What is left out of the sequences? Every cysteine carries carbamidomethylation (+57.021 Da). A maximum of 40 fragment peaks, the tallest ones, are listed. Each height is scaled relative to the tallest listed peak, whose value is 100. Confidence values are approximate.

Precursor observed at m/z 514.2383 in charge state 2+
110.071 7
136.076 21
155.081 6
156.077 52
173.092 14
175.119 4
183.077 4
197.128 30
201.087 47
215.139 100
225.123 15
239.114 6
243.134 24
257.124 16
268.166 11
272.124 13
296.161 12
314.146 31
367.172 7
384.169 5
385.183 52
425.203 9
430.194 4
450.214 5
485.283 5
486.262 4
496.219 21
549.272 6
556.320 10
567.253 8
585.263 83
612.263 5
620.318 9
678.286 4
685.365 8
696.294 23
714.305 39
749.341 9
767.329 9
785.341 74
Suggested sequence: ELAEAEAGTH (confident, 99%)
PTMs: none | Chemical formula: C42H66N12O18 | Theoretical neutral mass: 1026.4618 Da | Precursor error: +0.2 ppm | Explained intensity: 83% | Observed mass: 1026.462 Da
Matched peaks:
110.07  imm H
156.08  y1
173.09  int AE-CO
183.08  int AE-H2O
201.09  int AE
215.14  a2
225.12  b2-H2O
239.11  y2-H2O
243.13  b2
257.12  y2
272.12  int AEA
296.16  b3-H2O
314.15  y3
367.17  y4-H2O
384.17  y8-H2O^2
385.18  y4
425.20  b4-H2O
496.22  y5-H2O
567.25  y6-H2O
585.26  y6
696.29  y7-H2O
714.31  y7
767.33  y8-H2O
785.34  y8

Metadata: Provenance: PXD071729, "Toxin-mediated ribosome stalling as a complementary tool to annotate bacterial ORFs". Organism(s): Mycobacterium tuberculosis H37Rv. The peptides result from digestion with trypsin. Instrument = Orbitrap Eclipse.